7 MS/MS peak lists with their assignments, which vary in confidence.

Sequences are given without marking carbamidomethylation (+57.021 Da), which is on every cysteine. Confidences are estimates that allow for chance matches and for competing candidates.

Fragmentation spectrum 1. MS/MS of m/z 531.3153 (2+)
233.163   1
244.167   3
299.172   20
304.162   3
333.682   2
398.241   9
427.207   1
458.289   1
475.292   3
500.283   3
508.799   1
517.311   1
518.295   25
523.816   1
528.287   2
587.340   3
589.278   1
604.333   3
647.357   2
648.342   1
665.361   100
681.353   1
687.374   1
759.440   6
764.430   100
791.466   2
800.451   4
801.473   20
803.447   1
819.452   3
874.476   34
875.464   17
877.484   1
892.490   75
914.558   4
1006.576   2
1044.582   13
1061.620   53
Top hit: FLK(hib)ETIPK
Certainty: 40%
Lower-ranked matches: something unlisted [60%]
Precursor neutral mass: 1060.616 Da
Explained peaks:
233.163	a(2)
244.167	y(2)
475.292	b(3)
587.340	y(5)
604.333	b(4)
687.374	b(5)-18
800.451	b(6)-18
801.473	y(6)
914.558	y(7)
1061.620	p

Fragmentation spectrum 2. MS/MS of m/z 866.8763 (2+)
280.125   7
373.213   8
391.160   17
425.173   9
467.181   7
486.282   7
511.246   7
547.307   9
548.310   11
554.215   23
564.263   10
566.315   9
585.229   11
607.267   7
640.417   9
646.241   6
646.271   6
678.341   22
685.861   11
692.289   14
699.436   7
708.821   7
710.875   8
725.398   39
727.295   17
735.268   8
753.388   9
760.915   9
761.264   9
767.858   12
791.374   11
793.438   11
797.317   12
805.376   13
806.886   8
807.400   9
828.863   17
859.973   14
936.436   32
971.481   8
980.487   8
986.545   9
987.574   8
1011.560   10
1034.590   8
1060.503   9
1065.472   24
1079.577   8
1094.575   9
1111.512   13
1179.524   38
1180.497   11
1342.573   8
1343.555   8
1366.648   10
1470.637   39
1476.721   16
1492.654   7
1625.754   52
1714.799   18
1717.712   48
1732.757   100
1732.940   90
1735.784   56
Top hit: DFQYNEEEMK(hib)ADK
Certainty: 75%
Lower-ranked matches: DFQYNEEEMKADK(hib) [15%]
The site of the modification is ambiguous.
Precursor neutral mass: 1731.738 Da
Explained peaks (top candidate):
391.160	b(3)
547.307	y(4)
554.215	b(4)
678.341	y(5)
727.295	b(11)-18^2
797.317	b(6)
807.400	y(6)
936.436	y(7)
1065.472	y(8)
1179.524	y(9)
1342.573	y(10)
1470.637	y(11)

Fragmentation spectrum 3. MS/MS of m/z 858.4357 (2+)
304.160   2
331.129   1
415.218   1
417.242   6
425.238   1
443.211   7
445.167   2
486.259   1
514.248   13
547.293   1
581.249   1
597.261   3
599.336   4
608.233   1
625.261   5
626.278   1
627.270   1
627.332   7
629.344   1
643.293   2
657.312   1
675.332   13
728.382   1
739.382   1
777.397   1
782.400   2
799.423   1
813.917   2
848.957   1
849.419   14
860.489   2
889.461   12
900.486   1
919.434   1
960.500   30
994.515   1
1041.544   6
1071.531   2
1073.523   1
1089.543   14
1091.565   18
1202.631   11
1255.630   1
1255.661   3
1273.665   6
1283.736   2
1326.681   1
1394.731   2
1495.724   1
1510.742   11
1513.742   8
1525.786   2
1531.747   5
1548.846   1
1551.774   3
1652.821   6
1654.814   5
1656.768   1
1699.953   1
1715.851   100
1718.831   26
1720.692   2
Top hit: ALEEALEAK(hib)EELER
Certainty: 90%
Bonds covered: 9 of 13
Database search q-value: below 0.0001
Precursor neutral mass: 1714.857 Da
Residues the ladder does not order: A1-L2, E13-R14
Explained peaks:
304.160	y(2)
415.218	a(4)
417.242	y(3)
443.211	b(4)
514.248	b(5)
599.336	a(6)
627.332	b(6)
657.312	y(5)-18
675.332	y(5)
813.917	y(13)-18^2
849.419	p-18^2
889.461	y(6)
960.500	y(7)
1041.544	b(9)
1071.531	y(8)-18
1089.543	y(8)
1202.631	y(9)
1255.661	y(10)-18
1273.665	y(10)
1513.742	y(12)-18
1531.747	y(12)

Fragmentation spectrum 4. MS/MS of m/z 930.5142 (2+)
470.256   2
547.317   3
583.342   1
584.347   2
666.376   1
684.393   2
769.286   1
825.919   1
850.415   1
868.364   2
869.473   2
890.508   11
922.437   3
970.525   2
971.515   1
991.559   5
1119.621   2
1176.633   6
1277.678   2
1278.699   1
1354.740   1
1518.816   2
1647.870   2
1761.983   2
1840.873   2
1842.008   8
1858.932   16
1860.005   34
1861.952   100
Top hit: VLEQLTGQTPVFSK(hib)AR
Certainty: 85%
Lower-ranked matches: something unlisted [15%]
Bonds covered: 9 of 15
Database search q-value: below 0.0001
Precursor neutral mass: 1859.014 Da
Residues the ladder does not order: V1-L2, P10-F12, S13-R16
Explained peaks:
470.256	b(4)
547.317	y(4)
583.342	b(5)
666.376	b(6)-18
684.393	b(6)
869.473	b(8)
890.508	y(7)
970.525	b(9)
991.559	y(8)
1119.621	y(9)
1176.633	y(10)
1277.678	y(11)
1518.816	y(13)
1647.870	y(14)

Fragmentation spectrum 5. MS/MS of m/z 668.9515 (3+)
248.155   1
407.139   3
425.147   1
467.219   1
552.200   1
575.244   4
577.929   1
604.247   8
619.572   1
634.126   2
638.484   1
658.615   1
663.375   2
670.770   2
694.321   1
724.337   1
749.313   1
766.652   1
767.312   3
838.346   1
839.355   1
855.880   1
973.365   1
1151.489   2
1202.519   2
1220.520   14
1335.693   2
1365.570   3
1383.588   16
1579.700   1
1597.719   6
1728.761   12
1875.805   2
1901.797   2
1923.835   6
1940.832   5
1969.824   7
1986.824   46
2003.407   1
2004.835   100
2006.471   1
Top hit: EM(ox)MK(hib)YASDSHTCVDTK
Certainty: 35%
Lower-ranked matches: EMM(ox)K(hib)YASDSHTCVDTK [5%]; something unlisted [60%]
The site of the modification is ambiguous.
Precursor neutral mass: 2003.833 Da
Explained peaks (top candidate):
575.244	y(10)^2
604.247	b(4)-18
767.312	b(5)-18
838.346	b(6)-18
839.355	b(6)-18 M+1
855.880	y(14)-18^2
1202.519	y(11)-18
1220.520	y(11)
1383.588	y(12)
1579.700	y(13)-18
1597.719	y(13)
1728.761	y(14)
1875.805	y(15)
2004.835	p

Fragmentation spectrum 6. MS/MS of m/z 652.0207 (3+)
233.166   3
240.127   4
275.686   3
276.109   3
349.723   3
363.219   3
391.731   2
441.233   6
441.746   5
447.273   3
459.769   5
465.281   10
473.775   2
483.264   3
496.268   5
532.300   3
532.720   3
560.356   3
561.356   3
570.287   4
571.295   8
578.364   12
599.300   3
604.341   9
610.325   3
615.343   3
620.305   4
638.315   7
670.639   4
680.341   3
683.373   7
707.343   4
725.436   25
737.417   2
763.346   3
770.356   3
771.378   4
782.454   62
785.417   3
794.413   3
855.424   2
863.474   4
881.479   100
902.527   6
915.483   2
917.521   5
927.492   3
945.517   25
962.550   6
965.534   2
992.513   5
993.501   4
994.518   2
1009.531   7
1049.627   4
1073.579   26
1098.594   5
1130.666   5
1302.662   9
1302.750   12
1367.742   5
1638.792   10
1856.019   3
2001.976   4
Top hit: HLK(hib)LFGYQPTIYYPK
Certainty: 90%
Bonds covered: 8 of 14
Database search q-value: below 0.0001
Precursor neutral mass: 1953.040 Da
Residues the ladder does not order: H1-K3, P9-T10, Y12-K15
Explained peaks:
363.219	b(5)^2
391.731	b(6)^2
447.273	b(3)-18
465.281	b(3)
496.268	y(8)-18^2
560.356	b(4)-18
570.287	y(4)
578.364	b(4)
638.315	int(PTIYY)
680.341	y(11)-17^2
683.373	y(5)
725.436	b(5)
782.454	b(6)
863.474	y(7)-18
881.479	y(7)
917.521	a(7)
927.492	b(7)-18
945.517	b(7)
992.513	y(8)-17
1009.531	y(8)
1073.579	b(8)
1367.742	b(11)-17

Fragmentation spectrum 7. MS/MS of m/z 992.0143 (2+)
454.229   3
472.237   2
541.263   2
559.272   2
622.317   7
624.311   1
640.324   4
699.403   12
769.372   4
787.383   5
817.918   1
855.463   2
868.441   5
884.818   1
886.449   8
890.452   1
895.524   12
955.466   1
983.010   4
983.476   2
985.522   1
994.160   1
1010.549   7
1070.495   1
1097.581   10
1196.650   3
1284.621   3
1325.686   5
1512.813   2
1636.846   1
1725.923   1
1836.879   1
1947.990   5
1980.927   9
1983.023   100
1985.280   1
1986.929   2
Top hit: EQK(hib)SVEVSDPVPAGDLVK
Certainty: 90%
Bonds covered: 9 of 17
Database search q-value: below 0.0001
Precursor neutral mass: 1982.014 Da
Residues the ladder does not order: E1-Q2, P10-V11, P12-K18
Explained peaks:
454.229	b(3)-18
472.237	b(3)
541.263	b(4)-18
559.272	b(4)
640.324	b(5)-18
699.403	y(7)
769.372	b(6)-18
787.383	b(6)
868.441	b(7)-18
886.449	b(7)
895.524	y(9)
955.466	b(8)-18
983.010	p-18^2
1010.549	y(10)
1070.495	b(9)-18
1097.581	y(11)
1196.650	y(12)
1284.621	b(11)
1325.686	y(13)
1725.923	y(16)
1983.023	p

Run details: Species of origin: Mus musculus. Digestion enzyme: trypsin. Instrument of acquisition: timsTOF Pro. The peak lists were processed by MaxQuant, which moves fragments of known charge to their 1+ m/z.